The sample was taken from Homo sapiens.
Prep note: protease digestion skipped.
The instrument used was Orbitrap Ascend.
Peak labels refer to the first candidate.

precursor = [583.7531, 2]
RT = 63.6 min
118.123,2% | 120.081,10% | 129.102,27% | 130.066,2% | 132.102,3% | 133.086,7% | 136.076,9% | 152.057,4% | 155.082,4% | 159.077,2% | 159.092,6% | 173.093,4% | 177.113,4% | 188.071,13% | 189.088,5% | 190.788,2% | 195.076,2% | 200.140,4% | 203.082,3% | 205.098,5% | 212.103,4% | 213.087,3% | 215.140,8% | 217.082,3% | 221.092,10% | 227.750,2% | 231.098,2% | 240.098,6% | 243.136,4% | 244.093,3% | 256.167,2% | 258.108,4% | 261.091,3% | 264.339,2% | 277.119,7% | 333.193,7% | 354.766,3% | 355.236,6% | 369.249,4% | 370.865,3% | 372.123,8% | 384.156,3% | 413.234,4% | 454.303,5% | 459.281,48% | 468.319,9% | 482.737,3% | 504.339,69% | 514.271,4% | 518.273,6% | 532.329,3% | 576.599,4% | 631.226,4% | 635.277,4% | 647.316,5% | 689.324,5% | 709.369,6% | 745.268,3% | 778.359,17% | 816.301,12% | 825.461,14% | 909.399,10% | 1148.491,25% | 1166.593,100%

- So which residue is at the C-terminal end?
  That is tryptophan (W).

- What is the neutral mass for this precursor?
  Neutral mass = 2 × (m/z − 1.00728) = 1165.492 Da.

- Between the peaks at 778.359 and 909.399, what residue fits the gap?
  The gap comes to 131.040. The residue that fits is methionine (M), residue mass 131.040.

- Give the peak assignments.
  y1 (205.098), y2 (333.193), y4 (518.273), y5 (647.316), y6 (778.359), y7 (909.399), b2 (258.108), b2-H2O (240.098), b3-NH3 (372.123), b5-H2O (631.226), b6-H2O (745.268), b7-H2O (816.301), W immonium (159.092)

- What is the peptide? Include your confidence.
  #1 QEMMENAKW: very high